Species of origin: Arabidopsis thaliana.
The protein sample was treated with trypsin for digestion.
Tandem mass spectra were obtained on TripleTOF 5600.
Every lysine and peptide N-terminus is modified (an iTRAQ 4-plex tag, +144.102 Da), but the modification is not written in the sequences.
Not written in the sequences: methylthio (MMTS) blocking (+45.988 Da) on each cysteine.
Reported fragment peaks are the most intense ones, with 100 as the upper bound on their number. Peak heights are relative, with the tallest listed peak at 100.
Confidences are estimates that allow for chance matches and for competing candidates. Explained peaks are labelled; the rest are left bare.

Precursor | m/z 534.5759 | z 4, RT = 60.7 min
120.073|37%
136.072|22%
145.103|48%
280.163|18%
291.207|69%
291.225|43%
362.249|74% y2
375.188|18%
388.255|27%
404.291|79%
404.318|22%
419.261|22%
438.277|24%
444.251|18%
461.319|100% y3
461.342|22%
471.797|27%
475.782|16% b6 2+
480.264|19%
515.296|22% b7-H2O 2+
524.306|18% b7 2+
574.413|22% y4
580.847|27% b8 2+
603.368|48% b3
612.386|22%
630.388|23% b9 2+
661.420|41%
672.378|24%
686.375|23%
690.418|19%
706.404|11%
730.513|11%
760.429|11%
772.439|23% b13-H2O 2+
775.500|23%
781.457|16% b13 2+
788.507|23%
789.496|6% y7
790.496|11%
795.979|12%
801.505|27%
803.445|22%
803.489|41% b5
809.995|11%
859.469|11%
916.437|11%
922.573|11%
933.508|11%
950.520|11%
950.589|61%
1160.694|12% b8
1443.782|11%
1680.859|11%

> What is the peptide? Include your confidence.
KADSLFPIVSGASIVAK 99%

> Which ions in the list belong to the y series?
y2, y3, y4 and y7.

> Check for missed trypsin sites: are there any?
Number missed: 1, directly after K1.